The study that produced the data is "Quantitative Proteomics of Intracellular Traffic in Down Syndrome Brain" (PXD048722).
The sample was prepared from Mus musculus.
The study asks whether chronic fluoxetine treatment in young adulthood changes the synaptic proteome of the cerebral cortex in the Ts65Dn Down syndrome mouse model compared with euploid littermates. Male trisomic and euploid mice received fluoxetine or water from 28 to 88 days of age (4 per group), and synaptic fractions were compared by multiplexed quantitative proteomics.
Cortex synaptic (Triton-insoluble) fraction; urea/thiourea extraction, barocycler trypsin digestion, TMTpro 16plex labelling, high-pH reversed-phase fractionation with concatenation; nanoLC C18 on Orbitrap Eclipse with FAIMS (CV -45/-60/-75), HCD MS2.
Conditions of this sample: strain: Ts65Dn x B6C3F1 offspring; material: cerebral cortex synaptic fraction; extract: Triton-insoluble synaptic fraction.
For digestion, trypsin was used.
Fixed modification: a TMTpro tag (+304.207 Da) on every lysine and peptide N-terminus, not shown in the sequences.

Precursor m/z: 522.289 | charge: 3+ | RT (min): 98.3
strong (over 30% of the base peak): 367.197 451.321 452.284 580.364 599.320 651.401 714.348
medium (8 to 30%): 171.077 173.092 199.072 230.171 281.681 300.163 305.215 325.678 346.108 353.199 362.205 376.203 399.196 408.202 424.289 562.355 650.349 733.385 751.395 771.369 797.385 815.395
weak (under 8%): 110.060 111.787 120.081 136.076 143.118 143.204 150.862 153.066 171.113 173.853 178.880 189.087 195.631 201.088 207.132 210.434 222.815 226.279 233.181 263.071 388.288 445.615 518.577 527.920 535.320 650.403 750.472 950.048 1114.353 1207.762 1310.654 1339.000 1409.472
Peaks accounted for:
* 451.321 = y1 +K
* 580.364 = y2 +E
* 651.401 = y3 +A
* 750.472 = y4 +V
* 452.284 = b1 +F
* 599.320 = b2 +M[Oxidation]
* 714.348 = b3 +D
* 815.395 = b4 +T
* 562.355 = y2-H2O
* 281.681 = y2-H2O++
* 535.320 = b2-CH4SO
* 650.349 = b3-CH4SO
* 751.395 = b4-CH4SO
* 797.385 = b4-H2O
* 424.289 = a1
* 143.118 = internal-VA-CO
* 171.113 = internal-VA
* 173.092 = internal-AE-CO
* 201.088 = internal-AE
* 263.071 = internal-M[Oxidation]D
* 120.081 = immonium F
* 305.215 = intact tag
Potential peptides:
  FM[Oxidation]DTVAEK - 99%
Mods: oxidation on M2 | Molecular formula: C57[13C]14H115N11[15N]4O21S | Calculated mass: 1563.8464 Da | Matched intensity: 61% | Bond coverage: 7 of 7 | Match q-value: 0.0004 | From protein: Clusterin (Clu, Q06890) | Residues: 429-436 | Species: Mus musculus | Neutral mass: 1563.845 Da